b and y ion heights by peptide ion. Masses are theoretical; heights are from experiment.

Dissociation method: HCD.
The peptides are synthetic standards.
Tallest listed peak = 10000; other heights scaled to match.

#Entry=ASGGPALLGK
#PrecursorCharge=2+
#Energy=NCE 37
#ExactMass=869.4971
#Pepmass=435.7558
299.700 : 10000 y6(2+)
204.134 : 9771 y2
317.218 : 9507 y3
159.076 : 7261 b2
147.113 : 7183 y1
712.435 : 6250 y8
598.392 : 6162 y6
430.302 : 5688 y4
501.340 : 5371 y5
655.414 : 3499 y7
799.467 : 1260 y9
370.172 : 795 b5

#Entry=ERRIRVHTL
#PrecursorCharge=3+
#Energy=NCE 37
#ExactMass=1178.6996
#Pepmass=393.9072
356.222 : 10000 b5(2+)
132.102 : 8462 y1
405.756 : 6992 b6(2+)
474.286 : 5732 b7(2+)
233.150 : 5649 y2
221.630 : 3743 b3(2+)
555.336 : 2185 b4
286.151 : 1715 b2
442.252 : 1554 b3
524.810 : 1262 b8(2+)
625.378 : 1255 y5
738.462 : 1205 y6
370.208 : 768 y3

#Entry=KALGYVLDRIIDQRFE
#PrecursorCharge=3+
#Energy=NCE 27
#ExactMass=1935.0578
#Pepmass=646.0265
904.489 : 10000 y15(2+)
868.970 : 7827 y14(2+)
812.428 : 5020 y13(2+)
579.289 : 4785 y4
679.396 : 4009 b12(2+)
148.060 : 3120 y1
200.139 : 1918 b2
538.796 : 1594 y8(2+)
783.917 : 1405 y12(2+)
702.386 : 870 y11(2+)
313.223 : 727 b3
652.852 : 595 y10(2+)
533.308 : 426 b5
807.400 : 339 y6
860.488 : 300 b8
295.129 : 299 y2

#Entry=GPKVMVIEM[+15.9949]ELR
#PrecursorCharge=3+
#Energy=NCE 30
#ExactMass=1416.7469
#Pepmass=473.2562
612.354 : 10000 b6
693.324 : 5889 y5
513.285 : 4221 b5
564.281 : 3230 y4
417.246 : 2065 y3
288.203 : 1736 y2
725.438 : 1604 b7
806.408 : 1489 y6
175.119 : 1243 y1
382.245 : 1058 b4
283.176 : 782 b3
403.707 : 327 y6(2+)
155.081 : 317 b2
854.480 : 314 b8
282.644 : 301 y4(2+)
347.165 : 134 y5(2+)
905.476 : 103 y7

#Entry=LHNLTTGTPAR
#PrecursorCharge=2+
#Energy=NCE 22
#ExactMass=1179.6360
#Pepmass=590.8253
930.500 : 10000 y9
251.150 : 8857 b2
534.283 : 4146 y10(2+)
703.373 : 3506 y7
478.277 : 2179 b4
816.457 : 2045 y8
602.326 : 1899 y6
365.193 : 1761 b3
343.209 : 1212 y3
501.278 : 1062 y5
579.325 : 928 b5
838.442 : 769 b8
680.373 : 490 b6
175.119 : 252 y1
444.257 : 225 y4

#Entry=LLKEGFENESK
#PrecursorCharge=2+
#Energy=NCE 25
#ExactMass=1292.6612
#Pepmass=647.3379
534.254 : 10000 y9(2+)
939.405 : 4724 y8
810.363 : 3005 y7
590.796 : 2832 y10(2+)
1067.500 : 2617 y9
234.145 : 1207 y2
484.313 : 1190 b4
227.175 : 985 b2
1060.531 : 928 b9
477.230 : 506 y4
147.113 : 490 y1
753.341 : 358 y6
355.270 : 355 b3
541.334 : 208 b5
688.403 : 174 b6
606.273 : 169 y5
1147.563 : 166 b10
1180.584 : 152 y10
817.445 : 144 b7